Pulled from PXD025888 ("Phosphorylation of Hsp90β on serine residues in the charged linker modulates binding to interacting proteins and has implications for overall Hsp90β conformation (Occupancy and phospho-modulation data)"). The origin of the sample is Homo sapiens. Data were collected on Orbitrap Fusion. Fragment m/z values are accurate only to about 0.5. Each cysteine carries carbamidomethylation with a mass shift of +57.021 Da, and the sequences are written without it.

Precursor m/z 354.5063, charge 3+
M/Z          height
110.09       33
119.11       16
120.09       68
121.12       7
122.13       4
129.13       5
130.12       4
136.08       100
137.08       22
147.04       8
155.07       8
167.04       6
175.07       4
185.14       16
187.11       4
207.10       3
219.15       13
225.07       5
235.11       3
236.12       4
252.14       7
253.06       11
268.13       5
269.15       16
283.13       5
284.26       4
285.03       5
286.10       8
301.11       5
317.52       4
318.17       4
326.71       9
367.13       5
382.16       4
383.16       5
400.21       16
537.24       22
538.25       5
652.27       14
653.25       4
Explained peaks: 185.14 = y1, 286.10 = y2, 400.21 = y3, 537.24 = y4, 652.27 = y5, 326.71 = y5 2+, 167.04 = y1-H2O, 268.13 = y2-H2O, 383.16 = y3-NH3, 283.13 = a2, 269.15 = y4 2+ or y2-NH3, 110.09 = immonium H, 120.09 = immonium F, 136.08 = immonium Y, 538.25 = y4 13C, 653.25 = y5 13C
Likeliest peptide: YFVDHNTR(+10.01)
Certainty: 0.99
Mods: a heavy SILAC label on R8; Theoretical neutral mass: 1060.4966 Da; Mass error: +0.5 ppm; Share of listed intensity explained: 68%; Order not shown by the fragments: Y1-V3